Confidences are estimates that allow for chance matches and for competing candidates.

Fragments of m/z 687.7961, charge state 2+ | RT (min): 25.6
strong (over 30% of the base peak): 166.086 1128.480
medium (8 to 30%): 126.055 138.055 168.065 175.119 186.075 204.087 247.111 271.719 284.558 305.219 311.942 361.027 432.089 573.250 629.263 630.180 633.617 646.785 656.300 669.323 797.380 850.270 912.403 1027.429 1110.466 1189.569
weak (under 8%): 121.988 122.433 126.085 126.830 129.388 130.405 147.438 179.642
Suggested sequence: VM(ox)TDDQTYETR
Assignment confidence: confident, 99%
Modifications: oxidation on M2 | Calculated monoisotopic mass: 1373.5769 Da | Intensity explained: 41% | Cleavages seen: 6 of 10
Assigned peaks:
* 175.119 = y1
* 247.111 = b2
* 629.263 = y10-H2O++
* 669.323 = y5
* 797.380 = y6
* 912.403 = y7
* 1027.429 = y8
* 1110.466 = y9-H2O
* 1128.480 = y9

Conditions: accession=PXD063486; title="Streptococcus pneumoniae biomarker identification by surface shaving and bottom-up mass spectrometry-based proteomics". Origin (species): Streptococcus pneumoniae. Conditions of this sample: strain: CCUG 17113; material: intact cells (surface-shaved peptides); medium: Columbia agar with 5% horse blood; time: 18 h (stationary phase); extract: trypsin surface shaving; method: Orbitrap Fusion Lumos, DDA. Protein cleavage by trypsin.